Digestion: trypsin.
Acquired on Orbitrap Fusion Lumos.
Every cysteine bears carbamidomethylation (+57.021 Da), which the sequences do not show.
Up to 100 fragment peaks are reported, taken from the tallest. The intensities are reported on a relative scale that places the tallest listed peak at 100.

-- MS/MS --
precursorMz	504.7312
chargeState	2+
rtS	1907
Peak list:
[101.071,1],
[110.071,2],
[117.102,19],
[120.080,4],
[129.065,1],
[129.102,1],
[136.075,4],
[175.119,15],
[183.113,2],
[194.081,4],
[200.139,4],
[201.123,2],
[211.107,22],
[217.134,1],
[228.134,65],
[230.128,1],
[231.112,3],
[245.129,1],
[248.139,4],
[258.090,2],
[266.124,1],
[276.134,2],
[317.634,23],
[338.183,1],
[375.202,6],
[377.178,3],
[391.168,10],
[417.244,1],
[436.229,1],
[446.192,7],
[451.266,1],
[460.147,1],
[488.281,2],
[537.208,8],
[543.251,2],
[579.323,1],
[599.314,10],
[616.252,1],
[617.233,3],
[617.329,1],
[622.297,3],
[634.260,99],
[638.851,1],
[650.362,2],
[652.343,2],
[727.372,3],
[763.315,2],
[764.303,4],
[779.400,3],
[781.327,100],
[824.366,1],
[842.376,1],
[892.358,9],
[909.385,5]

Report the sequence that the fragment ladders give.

Precursor m/z 504.7312, charge 2+, neutral mass 1007.448 Da.

Take water plus a proton (19.018) as the start and read the y series from the C-terminus:
y1 175.119: +156.101 = R
y3 377.178: +202.059 = possibly A + M, or D + S (order not shown)
y4 537.208: +160.030 = C(+57.02)
y5 634.260: +97.052 = P
y6 781.327: +147.067 = F
y7 909.385: +128.058 = Q
Step from the last y ion to MH+: 99.07 = V

From the N-terminus, the b series, with one proton (1.007) as its origin:
b2 228.134: +227.127 = possibly A + R, or L/I + N, or Q + V (order not shown)
b3 375.202: +147.068 = F

Together the steps give VQFPC[202.059]R, with each open stretch written as its mass.

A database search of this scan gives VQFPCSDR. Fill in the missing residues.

202.059 Da is SD, whose residues add up to 202.059.
Peptide mass: 1007.449 Da (calculated).

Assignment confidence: very high, 99%
Assigned peaks: 101.07 is imm. Q, 120.08 is imm. F, 175.12 is y1, 200.14 is a2, 211.11 is b2-NH3, 217.13 is int. FP-CO, 228.13 is b2, 245.13 is int. FP, 248.14 is int. QF-CO, 258.09 is int. PC, 276.13 is int. QF, 317.63 is y5++, 375.20 is b3, 377.18 is y3, 391.17 is y6++, 446.19 is y7-H2O++, 460.15 is int. PCSD, 537.21 is y4, 616.25 is y5-H2O, 617.23 is y5-NH3, 634.26 is y5, 763.32 is y6-H2O, 764.30 is y6-NH3, 781.33 is y6, 892.36 is y7-NH3, 909.39 is y7